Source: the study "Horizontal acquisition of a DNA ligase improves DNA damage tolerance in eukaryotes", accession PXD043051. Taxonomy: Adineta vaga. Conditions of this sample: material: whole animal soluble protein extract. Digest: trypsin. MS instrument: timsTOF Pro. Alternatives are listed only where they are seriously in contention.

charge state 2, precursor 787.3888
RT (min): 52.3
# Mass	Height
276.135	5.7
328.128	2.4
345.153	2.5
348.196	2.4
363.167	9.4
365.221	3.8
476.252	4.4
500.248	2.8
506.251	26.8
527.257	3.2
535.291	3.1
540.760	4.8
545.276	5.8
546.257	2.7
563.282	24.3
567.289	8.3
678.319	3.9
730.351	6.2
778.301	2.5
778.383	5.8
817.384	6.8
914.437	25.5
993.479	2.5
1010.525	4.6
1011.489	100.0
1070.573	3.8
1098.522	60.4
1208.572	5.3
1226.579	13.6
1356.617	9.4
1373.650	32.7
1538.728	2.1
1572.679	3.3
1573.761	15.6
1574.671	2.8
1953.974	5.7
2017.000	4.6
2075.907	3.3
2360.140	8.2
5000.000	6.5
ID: TVFQSPPSYSFGTR (confidence 99%)
Monoisotopic mass: 1572.7573 Da
Precursor mass error: +3.7 ppm
Explained intensity: 86%
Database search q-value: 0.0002
Source protein: Outer dense fiber protein 3 (EDS130_LOCUS30266, A0A814DT35)
Location: 112-125
Precursor neutral mass: 1572.763 Da
Peak annotations: internal-FQ at 276.135, b3 at 348.196, internal-FQS at 363.167, b4 at 476.252, y9(2+) at 506.251, a5 at 535.291, y10-18(2+) at 540.760, b5-18 at 545.276, b5-17 at 546.257, b5 at 563.282, y5 at 567.289, y12-18(2+) at 678.319, y6 at 730.351, precursor-18(2+) at 778.383, y7 at 817.384, y8 at 914.437, y9-18 at 993.479, y9 at 1011.489, y10 at 1098.522, y11-18 at 1208.572, y11 at 1226.579, y12-17 at 1356.617, y12 at 1373.650, precursor at 1573.761